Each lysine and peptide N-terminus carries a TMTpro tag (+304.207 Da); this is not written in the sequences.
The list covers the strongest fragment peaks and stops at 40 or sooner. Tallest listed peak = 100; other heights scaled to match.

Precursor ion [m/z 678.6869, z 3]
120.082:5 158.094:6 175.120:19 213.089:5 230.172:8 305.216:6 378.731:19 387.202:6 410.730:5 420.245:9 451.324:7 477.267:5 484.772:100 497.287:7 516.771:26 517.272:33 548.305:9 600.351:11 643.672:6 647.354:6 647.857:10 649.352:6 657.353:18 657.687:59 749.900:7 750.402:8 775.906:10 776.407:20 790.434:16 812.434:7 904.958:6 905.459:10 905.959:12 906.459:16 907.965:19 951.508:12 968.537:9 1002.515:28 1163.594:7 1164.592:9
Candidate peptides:
1. DGAELPDPDRM[+15.9949]VVSGR - 90%
Elemental formula: C78[13C]7H141N23[15N]2O30S | Calculated monoisotopic mass: 2033.0172 Da | Error: +10.6 ppm | Bond coverage: 7 of 15 | Organism: Mus musculus | Measured neutral mass: 2033.039 Da | Order not shown by the fragments: E4-L5, P6-D7, P8-D9, R10-G15
Ion assignments:
m/z 158.094: y1-NH3
m/z 175.120: y1
m/z 305.216: tag ion
m/z 378.731: y7-CH4SO^2
m/z 410.730: y7^2
m/z 420.245: b1
m/z 477.267: b2
m/z 484.772: y9-CH4SO^2
m/z 516.771: y9^2
m/z 517.272: y9^2 M+1
m/z 548.305: b3
m/z 600.351: y6-CH4SO
m/z 657.353: p-CH4SO^3
m/z 790.434: b5
m/z 968.537: y9-CH4SO
m/z 1002.515: b7

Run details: organism=Mus musculus. Sample conditions: run type: fraction series; material: neocortex; fraction: basic pH fraction 42. Digested with trypsin. Instrument = Orbitrap Exploris 480; fragmentation = HCD.